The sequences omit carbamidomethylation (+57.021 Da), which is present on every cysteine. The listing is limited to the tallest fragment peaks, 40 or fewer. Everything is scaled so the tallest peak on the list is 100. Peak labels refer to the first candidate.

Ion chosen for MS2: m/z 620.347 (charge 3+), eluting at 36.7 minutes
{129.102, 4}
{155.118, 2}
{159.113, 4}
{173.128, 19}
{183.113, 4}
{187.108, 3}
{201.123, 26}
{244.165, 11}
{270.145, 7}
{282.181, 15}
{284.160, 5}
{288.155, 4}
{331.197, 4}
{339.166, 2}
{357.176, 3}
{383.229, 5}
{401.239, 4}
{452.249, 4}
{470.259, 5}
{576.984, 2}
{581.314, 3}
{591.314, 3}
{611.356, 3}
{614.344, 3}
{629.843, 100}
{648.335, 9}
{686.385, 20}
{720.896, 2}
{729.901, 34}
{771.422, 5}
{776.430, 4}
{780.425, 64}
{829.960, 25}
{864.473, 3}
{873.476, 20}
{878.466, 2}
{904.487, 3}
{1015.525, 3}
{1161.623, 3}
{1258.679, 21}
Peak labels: y1-H2O+ at 129.102 | internal SV-CO at 159.113 | a2+ at 173.128 | b2-H2O+ at 183.113 | internal SV at 187.108 | b2+ at 201.123 | y2+ at 244.165 | internal SVT-H2O at 270.145 | b3-H2O+ at 282.181 | internal SVT at 288.155 | y3+ at 331.197 | b4-H2O+ at 383.229 | b4+ at 401.239 | b5-H2O+ at 470.259 | y11++ at 581.314 | y5+ at 591.314 | precursor-H2O+++ at 614.344 | y12++ at 629.843 | y6+ at 648.335 | y13++ at 686.385 | y14-H2O++ at 720.896 | y14++ at 729.901 | y15-H2O++ at 771.422 | y7+ at 776.430 | y15++ at 780.425 | y16++ at 829.960 | y17-H2O++ at 864.473 | y17++ at 873.476 | y8+ at 904.487 | y11+ at 1161.623 | y12+ at 1258.679
Suggested sequence: LSVTSLPSGLQKGPYSPK
Probability: 99%
Formula: C84H139N21O26 | Theoretical neutral mass: 1858.0200 Da | Bond coverage: 13 of 17 | Precursor neutral mass: 1858.019 Da | Order taken from the database: S8-L10, P14-Y15, P17-K18

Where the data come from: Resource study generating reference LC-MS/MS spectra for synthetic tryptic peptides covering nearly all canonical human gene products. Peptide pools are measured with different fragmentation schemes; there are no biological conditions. Sample conditions: run type: standard. The technique used to fragment the peptides was HCD. Material: synthetic peptides.